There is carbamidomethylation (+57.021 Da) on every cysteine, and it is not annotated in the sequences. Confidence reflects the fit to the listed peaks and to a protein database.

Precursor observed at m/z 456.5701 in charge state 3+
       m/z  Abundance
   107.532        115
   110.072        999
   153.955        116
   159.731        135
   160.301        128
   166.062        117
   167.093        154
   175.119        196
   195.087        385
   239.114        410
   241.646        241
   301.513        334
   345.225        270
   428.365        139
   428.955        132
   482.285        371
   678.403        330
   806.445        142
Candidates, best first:
  THHGEGAPVHAVR 0.90
Molecular formula: C58H90N22O17 | Calculated monoisotopic mass: 1366.6854 Da | Error: +2.2 ppm | Explained intensity: 71% | Bond coverage: 5 of 12 | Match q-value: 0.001 | Protein: ABC transporter ATP-binding protein (OGH68_29290, A0ABY6IEK7) | Species: Streptomyces peucetius | Residues the ladder does not order: T1-H2, H3-A7, P8-V9, A11-V12
Annotation:
immonium H 110.072
b_2 239.114
HG internal 195.087
y_4 482.285
y_6 678.403
y_3 345.225
y_4++ 241.646
y_1 175.119
HG-CO internal 167.093

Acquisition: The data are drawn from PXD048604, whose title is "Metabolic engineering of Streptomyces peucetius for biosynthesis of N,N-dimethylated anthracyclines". Sample organism: Streptomyces peucetius subsp. caesius. The peptides come from proteins digested with trypsin. The measurements used Q Exactive HF as the mass spectrometer and HCD for fragmentation.